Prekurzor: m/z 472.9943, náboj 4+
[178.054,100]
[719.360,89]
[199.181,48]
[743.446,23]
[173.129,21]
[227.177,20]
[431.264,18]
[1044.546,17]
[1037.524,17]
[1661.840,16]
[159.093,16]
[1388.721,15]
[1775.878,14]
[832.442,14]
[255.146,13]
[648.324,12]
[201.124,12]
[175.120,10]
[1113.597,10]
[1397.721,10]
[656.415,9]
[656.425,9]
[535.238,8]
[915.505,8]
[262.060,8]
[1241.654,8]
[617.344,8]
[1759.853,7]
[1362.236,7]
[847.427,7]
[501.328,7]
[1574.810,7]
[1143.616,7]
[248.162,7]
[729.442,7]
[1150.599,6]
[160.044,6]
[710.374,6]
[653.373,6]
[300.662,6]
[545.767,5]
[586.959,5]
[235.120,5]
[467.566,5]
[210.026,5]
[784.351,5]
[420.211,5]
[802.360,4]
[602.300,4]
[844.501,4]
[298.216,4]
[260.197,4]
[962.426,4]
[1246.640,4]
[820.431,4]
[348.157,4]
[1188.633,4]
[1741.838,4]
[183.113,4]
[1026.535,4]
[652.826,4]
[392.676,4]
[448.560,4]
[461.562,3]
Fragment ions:
175.120: y1
820.431: y8
1113.597: y10
1241.654: y11
1388.721: y12
1574.810: y13
1661.840: y14
1775.878: y15
648.324: b5
159.093: immonium W
Candidate: LNSWFQHRPPGAPPER
Confidence: 0.99
PTMs: none
Chemical formula: C86H125N27O22
Precursor mass error: -0.6 ppm
Matched intensity: 15%
Protein: Mannosyl-oligosaccharide glucosidase (MOGS, Q13724)
Organism: Homo sapiens
Precursor neutral mass: 1887.948 Da
Order not shown by the fragments: H7-R8, P9-E15

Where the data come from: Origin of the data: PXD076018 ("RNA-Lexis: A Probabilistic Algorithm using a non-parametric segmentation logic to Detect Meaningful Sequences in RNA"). Sample origin: Homo sapiens. The proteins underwent trypsin digestion. The experiment used Orbitrap Exploris 480 as its mass spectrometer. Fragment peaks have been charge-reduced to 1+ wherever their charge could be determined.